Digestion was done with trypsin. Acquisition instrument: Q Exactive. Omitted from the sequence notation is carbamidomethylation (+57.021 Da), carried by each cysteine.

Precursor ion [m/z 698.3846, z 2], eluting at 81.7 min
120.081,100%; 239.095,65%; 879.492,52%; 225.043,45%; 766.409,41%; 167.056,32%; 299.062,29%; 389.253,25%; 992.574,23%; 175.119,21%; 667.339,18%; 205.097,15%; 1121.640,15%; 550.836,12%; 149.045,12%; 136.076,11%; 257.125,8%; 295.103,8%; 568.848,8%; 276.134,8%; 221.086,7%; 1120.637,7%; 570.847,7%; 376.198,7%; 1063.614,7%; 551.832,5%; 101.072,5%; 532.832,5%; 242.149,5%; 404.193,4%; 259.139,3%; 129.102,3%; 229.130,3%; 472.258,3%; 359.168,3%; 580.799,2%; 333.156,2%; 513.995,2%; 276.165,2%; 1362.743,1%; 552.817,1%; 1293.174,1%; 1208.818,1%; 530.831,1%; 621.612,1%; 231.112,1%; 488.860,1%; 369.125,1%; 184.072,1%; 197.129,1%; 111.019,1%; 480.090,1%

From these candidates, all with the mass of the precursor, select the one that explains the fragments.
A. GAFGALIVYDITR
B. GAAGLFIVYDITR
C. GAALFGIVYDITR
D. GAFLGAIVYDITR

A, peptide GAFGALIVYDITR.

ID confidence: 99%
Peak assignments:
| m/z | ion |
|---|---|
| 175.119 | y1 |
| 276.165 | y2 |
| 389.253 | y3 |
| 667.339 | y5 |
| 766.409 | y6 |
| 879.492 | y7 |
| 992.574 | y8 |
| 1063.614 | y9 |
| 1120.637 | y10 |
| 276.134 | b3 |
| 333.156 | b4 |
| 404.193 | b5 |
| 259.139 | y2-NH3 |
| 101.072 | a2 |
| 376.198 | a5 |
| 205.097 | int(FG) |
| 242.149 | int(GAL) |
| 120.081 | imm F |
| 136.076 | imm Y |